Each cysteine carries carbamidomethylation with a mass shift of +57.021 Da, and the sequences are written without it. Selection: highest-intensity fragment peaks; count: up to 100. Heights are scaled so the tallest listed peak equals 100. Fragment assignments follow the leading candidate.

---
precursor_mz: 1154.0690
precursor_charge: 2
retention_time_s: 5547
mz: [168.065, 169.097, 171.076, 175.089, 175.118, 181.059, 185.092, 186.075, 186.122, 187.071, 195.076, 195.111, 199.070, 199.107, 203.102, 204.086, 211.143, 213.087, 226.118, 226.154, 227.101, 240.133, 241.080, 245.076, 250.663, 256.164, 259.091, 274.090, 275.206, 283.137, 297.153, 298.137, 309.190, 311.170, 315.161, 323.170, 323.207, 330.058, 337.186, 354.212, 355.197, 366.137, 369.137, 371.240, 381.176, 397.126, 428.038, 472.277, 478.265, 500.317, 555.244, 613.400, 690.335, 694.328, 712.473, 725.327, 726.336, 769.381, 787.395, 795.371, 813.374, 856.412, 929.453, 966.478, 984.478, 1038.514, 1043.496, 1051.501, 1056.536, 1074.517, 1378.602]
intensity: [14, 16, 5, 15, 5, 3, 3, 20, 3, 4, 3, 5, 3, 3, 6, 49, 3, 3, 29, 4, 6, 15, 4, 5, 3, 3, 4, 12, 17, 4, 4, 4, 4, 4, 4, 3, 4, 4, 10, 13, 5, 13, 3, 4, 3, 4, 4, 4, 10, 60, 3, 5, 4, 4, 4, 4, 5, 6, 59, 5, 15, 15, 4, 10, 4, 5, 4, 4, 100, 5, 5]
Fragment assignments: -
Match: not identified

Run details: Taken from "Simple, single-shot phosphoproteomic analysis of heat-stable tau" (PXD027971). The study's record names Macaca mulatta and Rattus norvegicus. The digesting enzyme was trypsin. MS instrument: Q Exactive.